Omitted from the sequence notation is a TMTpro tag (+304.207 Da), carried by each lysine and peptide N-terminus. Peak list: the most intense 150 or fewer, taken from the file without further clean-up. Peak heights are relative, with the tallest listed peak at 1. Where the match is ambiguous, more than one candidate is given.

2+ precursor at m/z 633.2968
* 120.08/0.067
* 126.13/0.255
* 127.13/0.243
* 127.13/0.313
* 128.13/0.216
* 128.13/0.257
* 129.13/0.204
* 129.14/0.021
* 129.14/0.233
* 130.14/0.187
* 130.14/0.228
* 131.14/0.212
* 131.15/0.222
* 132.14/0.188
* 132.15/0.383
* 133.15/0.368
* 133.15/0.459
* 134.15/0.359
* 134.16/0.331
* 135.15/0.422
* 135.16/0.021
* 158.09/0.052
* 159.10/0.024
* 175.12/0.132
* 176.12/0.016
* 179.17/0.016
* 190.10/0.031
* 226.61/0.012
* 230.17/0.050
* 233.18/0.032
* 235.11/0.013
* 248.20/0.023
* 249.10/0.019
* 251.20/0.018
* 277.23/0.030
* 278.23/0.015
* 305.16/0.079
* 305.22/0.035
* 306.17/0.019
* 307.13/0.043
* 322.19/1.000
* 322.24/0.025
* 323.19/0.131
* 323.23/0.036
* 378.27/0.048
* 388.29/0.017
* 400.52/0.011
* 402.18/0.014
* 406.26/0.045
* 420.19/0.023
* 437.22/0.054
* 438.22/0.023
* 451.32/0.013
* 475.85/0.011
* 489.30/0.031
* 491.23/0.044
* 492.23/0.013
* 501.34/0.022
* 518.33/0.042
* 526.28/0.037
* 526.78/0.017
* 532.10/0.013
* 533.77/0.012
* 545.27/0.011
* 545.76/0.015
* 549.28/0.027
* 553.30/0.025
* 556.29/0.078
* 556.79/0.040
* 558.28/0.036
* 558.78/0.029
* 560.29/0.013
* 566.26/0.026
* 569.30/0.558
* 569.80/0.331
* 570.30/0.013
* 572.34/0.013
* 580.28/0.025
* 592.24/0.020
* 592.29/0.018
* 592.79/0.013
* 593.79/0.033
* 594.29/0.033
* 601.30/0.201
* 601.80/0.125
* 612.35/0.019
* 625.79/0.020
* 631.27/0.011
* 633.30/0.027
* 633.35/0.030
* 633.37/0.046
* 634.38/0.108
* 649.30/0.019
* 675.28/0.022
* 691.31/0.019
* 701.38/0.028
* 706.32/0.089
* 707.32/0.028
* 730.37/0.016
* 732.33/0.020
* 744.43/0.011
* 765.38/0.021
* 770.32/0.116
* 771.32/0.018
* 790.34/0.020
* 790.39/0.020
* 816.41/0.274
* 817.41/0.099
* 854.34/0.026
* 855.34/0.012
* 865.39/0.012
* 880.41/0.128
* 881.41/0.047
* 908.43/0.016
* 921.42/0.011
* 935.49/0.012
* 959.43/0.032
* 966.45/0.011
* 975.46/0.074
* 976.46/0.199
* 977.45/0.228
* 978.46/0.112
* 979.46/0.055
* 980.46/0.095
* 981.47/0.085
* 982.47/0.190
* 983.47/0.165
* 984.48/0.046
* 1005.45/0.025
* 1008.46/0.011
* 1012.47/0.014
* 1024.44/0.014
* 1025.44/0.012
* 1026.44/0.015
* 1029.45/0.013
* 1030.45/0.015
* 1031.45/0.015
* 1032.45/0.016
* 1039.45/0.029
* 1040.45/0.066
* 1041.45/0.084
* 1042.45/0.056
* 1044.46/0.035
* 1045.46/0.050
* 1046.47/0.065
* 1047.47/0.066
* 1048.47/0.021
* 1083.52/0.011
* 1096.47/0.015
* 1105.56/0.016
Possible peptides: {"TM[+15.9949]M[+15.9949]EDFR": "99%"}
Theoretical neutral mass: 1264.5753 Da | Backbone bonds with an ion: 6 of 6 | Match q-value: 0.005 | Taxon: Mus musculus | Neutral mass: 1264.579 Da | Residues the ladder does not order: none
Ion assignments: 175.12 is y1, 322.19 is y2, 437.22 is y3, 566.26 is y4, 406.26 is b1, 553.30 is b2, 158.09 is y1-NH3, 305.16 is y2-NH3, 420.19 is y3-NH3, 649.30 is y5-CH4SO, 489.30 is b2-CH4SO, 765.38 is b4-CH4SO, 880.41 is b5-CH4SO, 378.27 is a1, 601.30 is prec-CH4SO++, 633.30 is prec++, 120.08 is F immonium, 305.22 is intact tag, 126.13 is reporter ion, 127.13 is reporter ion, 127.13 is reporter ion, 128.13 is reporter ion, 128.13 is reporter ion, 129.13 is reporter ion, 129.14 is reporter ion, 129.14 is reporter ion, 130.14 is reporter ion, 130.14 is reporter ion, 131.14 is reporter ion, 131.15 is reporter ion, 132.14 is reporter ion, 132.15 is reporter ion, 133.15 is reporter ion, 133.15 is reporter ion, 134.15 is reporter ion, 134.16 is reporter ion, 135.15 is reporter ion, 135.16 is reporter ion, 176.12 is y1 isotope, 323.19 is y2 isotope, 438.22 is y3 isotope, 601.80 is prec-CH4SO++ isotope, 881.41 is b5-CH4SO isotope

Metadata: Organism of origin: Mus musculus. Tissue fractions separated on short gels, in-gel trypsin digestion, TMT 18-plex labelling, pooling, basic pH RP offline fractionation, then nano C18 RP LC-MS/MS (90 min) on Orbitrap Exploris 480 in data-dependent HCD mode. Experimental condition: run type: fraction series; material: cerebellum; fraction: 30. Proteins were subjected to digestion with trypsin. Measured on Orbitrap Exploris 480 (HCD).